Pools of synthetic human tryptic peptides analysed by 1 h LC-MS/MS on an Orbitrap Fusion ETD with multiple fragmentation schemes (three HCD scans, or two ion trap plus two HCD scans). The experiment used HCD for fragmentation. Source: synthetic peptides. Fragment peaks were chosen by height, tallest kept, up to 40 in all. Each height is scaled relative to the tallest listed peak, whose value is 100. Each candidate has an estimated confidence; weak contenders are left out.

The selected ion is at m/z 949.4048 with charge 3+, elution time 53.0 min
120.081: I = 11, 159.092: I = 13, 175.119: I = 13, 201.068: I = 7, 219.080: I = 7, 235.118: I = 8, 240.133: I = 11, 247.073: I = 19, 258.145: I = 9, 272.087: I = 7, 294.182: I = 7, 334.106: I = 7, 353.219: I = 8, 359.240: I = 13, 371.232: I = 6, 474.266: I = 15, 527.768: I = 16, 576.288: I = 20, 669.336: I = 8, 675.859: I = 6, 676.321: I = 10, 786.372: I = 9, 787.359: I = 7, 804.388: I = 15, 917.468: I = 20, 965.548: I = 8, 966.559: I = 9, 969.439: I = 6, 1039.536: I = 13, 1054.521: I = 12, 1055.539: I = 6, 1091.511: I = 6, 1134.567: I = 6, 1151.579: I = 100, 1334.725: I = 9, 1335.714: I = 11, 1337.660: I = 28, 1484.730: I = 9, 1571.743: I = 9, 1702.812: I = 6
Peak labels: 175.119 y1+ +R, 359.240 y3+ +LA, 474.266 y4+ +D, 676.321 y6+ +SD, 804.388 y7+ +Q, 917.468 y8+ +L, 1054.521 y9+ +H, 527.768 y9++, 1151.579 y10+ +P, 576.288 y10++, 1337.660 y11+ +W, 669.336 y11++, 1484.730 y12+ +F, 1571.743 y13+ +S, 786.372 y13++, 1702.812 y14+ +M, 1091.511 y19++, 247.073 b2+ +MD, 334.106 b3+ +S, 787.359 y7-NH3+, 1134.567 y10-NH3+, 219.080 a2+, 235.118 PH internal, 120.081 imm. F, 159.092 imm. W
What it could be:
1) MDSSDETGSSFMSFWPHLQSDDLAR: very strong
Monoisotopic mass: 2845.1960 Da; Intensity explained: 76%; Observed mass: 2845.193 Da